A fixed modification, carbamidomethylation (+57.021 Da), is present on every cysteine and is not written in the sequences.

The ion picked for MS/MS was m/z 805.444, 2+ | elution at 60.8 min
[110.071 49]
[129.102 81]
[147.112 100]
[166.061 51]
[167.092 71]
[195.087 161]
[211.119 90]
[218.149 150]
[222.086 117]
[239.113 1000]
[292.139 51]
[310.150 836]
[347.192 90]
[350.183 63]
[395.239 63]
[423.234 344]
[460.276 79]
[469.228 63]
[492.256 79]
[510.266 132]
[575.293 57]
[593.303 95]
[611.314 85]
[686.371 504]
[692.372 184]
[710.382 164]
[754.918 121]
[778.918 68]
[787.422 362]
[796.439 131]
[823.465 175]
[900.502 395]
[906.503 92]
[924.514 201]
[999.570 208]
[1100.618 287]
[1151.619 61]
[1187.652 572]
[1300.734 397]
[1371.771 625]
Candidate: THALSTVLTPEIEAK 99%
PTMs: none; Molecular formula: C71H120N18O24; Calculated monoisotopic mass: 1608.8723 Da; Bonds covered: 13 of 14; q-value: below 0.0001; Stretches of unproven order: P10-E11
Marked peaks: 147.112: y1, 218.149: y2, 347.192: y3, 460.276: y4, 686.371: y6, 787.422: y7, 900.502: y8, 999.570: y9, 1100.618: y10, 1187.652: y11, 1300.734: y12, 1371.771: y13, 754.918: y14(2+), 239.113: b2, 310.150: b3, 423.234: b4, 510.266: b5, 611.314: b6, 710.382: b7, 823.465: b8, 924.514: b9, 129.102: y1-18, 292.139: b3-18, 492.256: b5-18, 593.303: b6-18, 692.372: b7-18, 906.503: b9-18, 211.119: a2, 395.239: a4, 796.439: prec-18(2+), 469.228: int(PEIE), 110.071: imm(H)

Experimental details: The proteins had been digested by trypsin. Measured on Orbitrap Exploris 480 (HCD).